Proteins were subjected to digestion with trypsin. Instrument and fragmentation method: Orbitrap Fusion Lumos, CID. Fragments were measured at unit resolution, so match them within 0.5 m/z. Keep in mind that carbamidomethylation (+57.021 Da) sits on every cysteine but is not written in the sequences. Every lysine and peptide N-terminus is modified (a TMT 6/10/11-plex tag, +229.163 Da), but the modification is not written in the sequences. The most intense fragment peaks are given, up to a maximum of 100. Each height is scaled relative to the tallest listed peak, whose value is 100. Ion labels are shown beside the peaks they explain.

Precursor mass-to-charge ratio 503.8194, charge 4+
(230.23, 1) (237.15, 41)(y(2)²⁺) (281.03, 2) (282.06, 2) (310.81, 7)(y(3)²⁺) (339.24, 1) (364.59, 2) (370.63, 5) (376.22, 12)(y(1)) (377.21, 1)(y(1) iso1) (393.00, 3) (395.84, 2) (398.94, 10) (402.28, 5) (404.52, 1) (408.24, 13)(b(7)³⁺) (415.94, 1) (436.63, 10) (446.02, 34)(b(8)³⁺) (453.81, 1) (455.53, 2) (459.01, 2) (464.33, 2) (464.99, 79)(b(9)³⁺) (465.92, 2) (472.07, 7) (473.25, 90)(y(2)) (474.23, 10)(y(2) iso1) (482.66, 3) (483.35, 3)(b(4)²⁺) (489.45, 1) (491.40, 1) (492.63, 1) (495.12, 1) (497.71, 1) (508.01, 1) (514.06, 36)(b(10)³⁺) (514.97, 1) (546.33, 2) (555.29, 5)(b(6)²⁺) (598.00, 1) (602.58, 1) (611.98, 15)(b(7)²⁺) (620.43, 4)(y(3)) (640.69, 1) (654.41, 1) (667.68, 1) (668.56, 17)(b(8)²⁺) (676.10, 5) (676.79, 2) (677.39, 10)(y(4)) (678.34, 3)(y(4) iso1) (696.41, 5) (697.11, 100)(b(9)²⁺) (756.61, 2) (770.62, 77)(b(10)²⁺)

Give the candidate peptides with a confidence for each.
KLQHGSILGFPK
Confidence in the match: confident

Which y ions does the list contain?
y1, y2, y3 and y4.

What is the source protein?
Glutamate dehydrogenase 1, mitochondrial (Glud1, P10860), residues 352 to 363.

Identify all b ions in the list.
b4, b6, b7, b8, b9 and b10.